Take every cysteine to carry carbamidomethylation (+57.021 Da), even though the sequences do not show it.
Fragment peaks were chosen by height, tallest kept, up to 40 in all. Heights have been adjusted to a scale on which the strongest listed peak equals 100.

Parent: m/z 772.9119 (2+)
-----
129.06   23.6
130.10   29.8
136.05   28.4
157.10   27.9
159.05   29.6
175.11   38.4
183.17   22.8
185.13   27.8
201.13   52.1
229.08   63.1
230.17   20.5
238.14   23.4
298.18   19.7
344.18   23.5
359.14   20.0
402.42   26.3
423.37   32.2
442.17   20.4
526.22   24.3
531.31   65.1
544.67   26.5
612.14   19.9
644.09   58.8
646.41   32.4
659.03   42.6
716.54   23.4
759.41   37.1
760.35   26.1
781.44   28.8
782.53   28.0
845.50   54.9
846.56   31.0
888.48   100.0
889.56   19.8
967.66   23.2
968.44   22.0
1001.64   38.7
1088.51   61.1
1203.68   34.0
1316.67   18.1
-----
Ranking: {"IDLDSLELDERVK": "high"}
Elemental formula: C66H113N17O25; Theoretical neutral mass: 1543.8094 Da; Bond coverage: 10 of 12; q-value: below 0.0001
Identified fragments: 888.48 y7 | 531.31 y4 | 229.08 b2 | 1088.51 y9 | 201.13 a2 | 659.03 y11++ | 1001.64 y8 | 759.41 y6 | 1203.68 y10 | 646.41 y5 | 130.10 y1-NH3 | 402.42 y3 | 526.22 b5-H2O | 129.06 y1-H2O | 716.54 y12++ | 889.56 y7 13C | 1316.67 y11

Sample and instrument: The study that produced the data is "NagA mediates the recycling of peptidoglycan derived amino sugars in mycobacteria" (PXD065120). The biological material was derived from Mycolicibacterium smegmatis. Sample details: material: whole cells; medium: Middlebrook 7H9; time: mid-exponential phase (OD600 0.8); genotype: wild type. Proteins were subjected to digestion with trypsin. Instrument | Orbitrap Fusion. Low-resolution MS/MS; allow 0.5 m/z on fragment masses.